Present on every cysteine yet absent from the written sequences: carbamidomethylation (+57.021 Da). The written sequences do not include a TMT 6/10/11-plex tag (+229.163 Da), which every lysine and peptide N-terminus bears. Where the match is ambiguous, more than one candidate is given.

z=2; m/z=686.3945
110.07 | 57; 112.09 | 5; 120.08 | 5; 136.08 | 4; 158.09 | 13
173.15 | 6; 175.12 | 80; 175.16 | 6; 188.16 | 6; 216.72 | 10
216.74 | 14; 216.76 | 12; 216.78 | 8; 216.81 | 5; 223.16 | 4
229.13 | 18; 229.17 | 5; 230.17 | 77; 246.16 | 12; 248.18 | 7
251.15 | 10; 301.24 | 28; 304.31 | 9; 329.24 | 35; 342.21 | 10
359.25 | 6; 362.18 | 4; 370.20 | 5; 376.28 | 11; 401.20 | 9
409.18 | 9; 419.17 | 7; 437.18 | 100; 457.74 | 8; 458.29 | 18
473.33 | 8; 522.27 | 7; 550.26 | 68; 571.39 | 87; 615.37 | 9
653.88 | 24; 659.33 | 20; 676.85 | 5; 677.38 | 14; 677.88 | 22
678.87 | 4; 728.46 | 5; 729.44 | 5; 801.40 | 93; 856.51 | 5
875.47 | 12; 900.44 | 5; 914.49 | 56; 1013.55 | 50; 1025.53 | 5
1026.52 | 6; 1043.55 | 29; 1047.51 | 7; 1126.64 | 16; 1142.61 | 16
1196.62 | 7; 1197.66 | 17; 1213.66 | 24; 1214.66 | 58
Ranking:
#1 VENNDLVIAR (prob. 99%)
Calculated monoisotopic mass: 1370.7721 Da
Share of listed intensity explained: 54%
Cleavages seen: 7 of 9
From protein: Protein associated with LIN7 2, MAGUK p55 family member (Pals2, B5DFE0)
Position in protein: 173-182
Annotated peaks: imm R-NH3 (112.09) | y1-NH3 (158.09) | y1 (175.12) | y2-NH3 (229.13) | cleaved tag (230.17) | y2 (246.16) | a1 (301.24) | b1 (329.24) | y3-NH3 (342.21) | y3 (359.25) | b2 (458.29) | y9++ (522.27) | y5 (571.39) | parent-H2O++ (677.38) | parent-NH3++ (677.88) | b5 (801.40) | b6 (914.49) | b7 (1013.55) | y9-H2O (1025.53) | y9-NH3 (1026.52) | y9 (1043.55) | b8 (1126.64) | b9 (1197.66)

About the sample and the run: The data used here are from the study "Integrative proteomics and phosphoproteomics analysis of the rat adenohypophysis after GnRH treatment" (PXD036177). Taxon: Rattus norvegicus. Conditions of this sample: material: adenohypophysis; multiplexed conditions: negative control and GnRH (gonadorelin) treated. The enzyme used for digestion was trypsin. The spectra come from Q Exactive HF, and fragmentation was by HCD.